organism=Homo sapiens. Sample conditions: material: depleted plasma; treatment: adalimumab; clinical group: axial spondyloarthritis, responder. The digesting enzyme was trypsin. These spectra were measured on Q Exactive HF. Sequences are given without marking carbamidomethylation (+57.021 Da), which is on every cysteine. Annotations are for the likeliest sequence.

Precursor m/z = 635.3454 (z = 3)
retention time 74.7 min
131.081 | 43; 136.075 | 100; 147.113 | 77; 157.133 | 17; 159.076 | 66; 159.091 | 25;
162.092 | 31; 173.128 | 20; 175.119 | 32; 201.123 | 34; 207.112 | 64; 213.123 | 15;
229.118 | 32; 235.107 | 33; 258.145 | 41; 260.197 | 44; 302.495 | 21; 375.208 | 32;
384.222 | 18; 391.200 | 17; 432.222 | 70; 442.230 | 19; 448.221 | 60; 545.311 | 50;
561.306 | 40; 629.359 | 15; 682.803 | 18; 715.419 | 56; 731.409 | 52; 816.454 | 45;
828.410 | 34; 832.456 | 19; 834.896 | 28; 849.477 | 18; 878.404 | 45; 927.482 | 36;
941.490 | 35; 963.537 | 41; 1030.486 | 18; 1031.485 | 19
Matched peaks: {"y1": 147.113, "y4": 432.222, "b2": 159.076, "y7": 715.419, "y5": 545.311, "y8": 816.454, "a2": 131.081, "y9": 963.537, "b3": 258.145, "b9": 941.490, "b8": 828.410, "y3": 375.208, "int. PTKD": 442.230}
Top candidate: SAVEPTKDIFTGLIGPMK - 99%
Formula: C86H142N20O26S
Monoisotopic mass: 1903.0125 Da
Precursor error: +1.0 ppm
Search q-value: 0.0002
Protein match: Ceruloplasmin (CP, P00450)
Taxon: Homo sapiens
Order not fixed by the main ion series: S1-A2, E4-D8, G12-L13, P16-M17